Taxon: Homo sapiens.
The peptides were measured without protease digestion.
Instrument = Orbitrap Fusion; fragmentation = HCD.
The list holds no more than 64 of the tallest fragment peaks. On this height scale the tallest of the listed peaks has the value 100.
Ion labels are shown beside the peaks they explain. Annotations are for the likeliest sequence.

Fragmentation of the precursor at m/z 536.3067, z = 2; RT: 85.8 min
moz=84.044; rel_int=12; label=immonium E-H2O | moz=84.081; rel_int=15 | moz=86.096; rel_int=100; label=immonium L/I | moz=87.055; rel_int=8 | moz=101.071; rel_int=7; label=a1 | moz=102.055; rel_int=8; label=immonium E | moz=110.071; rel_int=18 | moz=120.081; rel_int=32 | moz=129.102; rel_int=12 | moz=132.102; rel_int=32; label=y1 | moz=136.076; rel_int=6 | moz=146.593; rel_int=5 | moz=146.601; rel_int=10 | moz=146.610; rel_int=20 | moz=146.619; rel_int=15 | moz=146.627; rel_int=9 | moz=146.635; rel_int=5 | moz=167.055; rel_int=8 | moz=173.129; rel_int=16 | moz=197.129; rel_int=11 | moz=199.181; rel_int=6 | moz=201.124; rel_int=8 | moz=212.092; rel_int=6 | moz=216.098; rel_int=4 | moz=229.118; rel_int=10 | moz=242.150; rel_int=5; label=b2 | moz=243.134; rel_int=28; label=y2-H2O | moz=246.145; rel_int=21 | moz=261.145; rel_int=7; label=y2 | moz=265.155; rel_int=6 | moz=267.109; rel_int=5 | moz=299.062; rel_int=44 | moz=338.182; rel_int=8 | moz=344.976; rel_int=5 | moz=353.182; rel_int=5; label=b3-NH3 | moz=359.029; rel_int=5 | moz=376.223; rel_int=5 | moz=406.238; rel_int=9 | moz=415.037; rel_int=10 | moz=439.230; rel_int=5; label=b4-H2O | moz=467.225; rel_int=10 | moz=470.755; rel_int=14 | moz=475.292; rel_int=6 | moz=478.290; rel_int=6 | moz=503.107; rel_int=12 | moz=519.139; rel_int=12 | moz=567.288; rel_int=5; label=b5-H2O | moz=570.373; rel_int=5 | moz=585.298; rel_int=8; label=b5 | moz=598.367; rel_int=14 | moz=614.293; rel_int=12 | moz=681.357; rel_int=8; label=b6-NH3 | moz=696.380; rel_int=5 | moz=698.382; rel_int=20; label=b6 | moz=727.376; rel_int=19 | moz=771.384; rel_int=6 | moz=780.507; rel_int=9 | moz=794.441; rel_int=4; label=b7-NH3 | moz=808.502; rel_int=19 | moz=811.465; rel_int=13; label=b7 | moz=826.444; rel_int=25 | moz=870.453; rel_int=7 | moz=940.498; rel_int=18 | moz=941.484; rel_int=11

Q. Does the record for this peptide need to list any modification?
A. None.

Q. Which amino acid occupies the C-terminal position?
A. L/I, leucine or isoleucine.

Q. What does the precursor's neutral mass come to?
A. 1070.599 Da, calculated as (m/z − 1.00728) × 2.

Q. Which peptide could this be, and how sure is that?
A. QLQSQILEL
How sure: 99%

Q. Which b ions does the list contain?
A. b2, b5, b6 and b7.

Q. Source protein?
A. CDK5 regulatory subunit-associated protein 2 (CDK5RAP2, Q96SN8), residues 963 to 971.